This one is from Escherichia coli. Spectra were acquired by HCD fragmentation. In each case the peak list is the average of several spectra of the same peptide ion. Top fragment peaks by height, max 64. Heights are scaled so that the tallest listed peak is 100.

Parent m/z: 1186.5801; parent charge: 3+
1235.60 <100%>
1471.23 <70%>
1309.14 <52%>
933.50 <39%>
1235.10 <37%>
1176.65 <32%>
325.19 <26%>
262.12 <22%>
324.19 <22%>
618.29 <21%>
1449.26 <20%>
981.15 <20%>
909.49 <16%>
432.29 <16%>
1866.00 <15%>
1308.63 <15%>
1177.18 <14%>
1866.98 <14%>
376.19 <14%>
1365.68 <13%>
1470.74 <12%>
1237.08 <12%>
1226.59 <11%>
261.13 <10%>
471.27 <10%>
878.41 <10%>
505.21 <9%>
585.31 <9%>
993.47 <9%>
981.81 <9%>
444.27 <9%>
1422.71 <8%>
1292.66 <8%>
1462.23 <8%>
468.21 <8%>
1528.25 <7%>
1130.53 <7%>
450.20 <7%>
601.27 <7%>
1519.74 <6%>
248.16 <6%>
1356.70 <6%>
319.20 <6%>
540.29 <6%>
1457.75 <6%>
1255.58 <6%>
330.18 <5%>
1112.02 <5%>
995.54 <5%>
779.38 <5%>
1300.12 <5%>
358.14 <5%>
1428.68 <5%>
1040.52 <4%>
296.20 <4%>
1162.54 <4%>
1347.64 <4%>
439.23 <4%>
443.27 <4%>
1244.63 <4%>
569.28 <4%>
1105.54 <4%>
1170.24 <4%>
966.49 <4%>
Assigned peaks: 248.16 (y2) | 319.20 (y3) | 432.29 (y4) | 1292.66 (y11) | 1040.52 (y18++) | 1235.10 (y21++) | 1308.63 (y22++) | 1470.74 (b24++) | 1226.59 (y21-NH3++) | 1300.12 (y22-NH3++) | 324.19 (b3-NH3) | 471.27 (b4-NH3) | 585.31 (b5-NH3) | 1462.23 (b24-NH3++) | 1235.60 (y21++ isotope)
Best match: QVIFNP(ox)NLFPYENMEGKIDRPEEYADIATK [75%]; else QVIFNPNLFPYENM(ox)EGKIDRPEEYADIATK [10%]
Too few site-determining ions to place the modification firmly.